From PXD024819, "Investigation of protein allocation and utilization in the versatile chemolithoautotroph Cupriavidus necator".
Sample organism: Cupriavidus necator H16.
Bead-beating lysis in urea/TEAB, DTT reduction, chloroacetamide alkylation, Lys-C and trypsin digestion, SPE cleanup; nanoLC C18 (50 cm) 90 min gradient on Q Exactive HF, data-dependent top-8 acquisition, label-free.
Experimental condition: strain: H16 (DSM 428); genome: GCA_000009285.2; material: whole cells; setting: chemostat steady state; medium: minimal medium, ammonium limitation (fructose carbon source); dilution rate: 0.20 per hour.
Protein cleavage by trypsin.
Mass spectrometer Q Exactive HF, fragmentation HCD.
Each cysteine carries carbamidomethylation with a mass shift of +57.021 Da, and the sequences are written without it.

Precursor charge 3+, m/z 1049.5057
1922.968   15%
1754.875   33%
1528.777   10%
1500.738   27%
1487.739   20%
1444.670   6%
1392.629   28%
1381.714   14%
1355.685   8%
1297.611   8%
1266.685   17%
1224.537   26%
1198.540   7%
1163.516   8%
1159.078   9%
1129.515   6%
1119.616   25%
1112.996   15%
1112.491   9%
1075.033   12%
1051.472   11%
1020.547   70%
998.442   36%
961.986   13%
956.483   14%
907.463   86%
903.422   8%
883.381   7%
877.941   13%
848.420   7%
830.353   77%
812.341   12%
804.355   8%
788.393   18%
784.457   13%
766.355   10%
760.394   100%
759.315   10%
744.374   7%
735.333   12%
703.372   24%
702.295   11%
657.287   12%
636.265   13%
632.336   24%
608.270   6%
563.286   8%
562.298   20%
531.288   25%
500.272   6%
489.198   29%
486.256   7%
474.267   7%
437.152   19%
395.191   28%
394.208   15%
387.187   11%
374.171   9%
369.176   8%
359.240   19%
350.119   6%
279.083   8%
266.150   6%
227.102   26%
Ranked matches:
  M(ox)MASPPAGAPAPEPAPEFDFVLFGATGDLAR [more likely than not, 70%]
  MM(ox)ASPPAGAPAPEPAPEFDFVLFGATGDLAR [less likely, 30%]
Localization is not certain.
Neutral mass: 3145.495 Da
Peak identities (top candidate):
m/z 227.102: PE internal
m/z 266.150: y5++
m/z 279.083: b2
m/z 350.119: b3
m/z 359.240: y3
m/z 374.171: PEF internal
m/z 387.187: TGDL internal
m/z 394.208: PPAGA internal
m/z 395.191: PAPE internal
m/z 437.152: b4
m/z 474.267: y4
m/z 489.198: PEFD internal
m/z 531.288: y5
m/z 563.286: PAPEPA internal
m/z 632.336: y6
m/z 636.265: PEFDF internal
m/z 657.287: PAPEFD internal
m/z 702.295: b7
m/z 703.372: y7
m/z 735.333: PEFDFV internal
m/z 759.315: b8
m/z 760.394: y8
m/z 766.355: b9-CH4SO
m/z 812.341: b9-H2O
m/z 830.353: b9
m/z 877.941: y16++
m/z 907.463: y9
m/z 961.986: y18++
m/z 998.442: b11
m/z 1020.547: y10
m/z 1075.033: y20++
m/z 1119.616: y11
m/z 1159.078: y22++
m/z 1224.537: b13
m/z 1266.685: y12
m/z 1355.685: y27++
m/z 1381.714: y13
m/z 1392.629: b15
m/z 1528.777: y14
m/z 1754.875: y16
m/z 1922.968: y18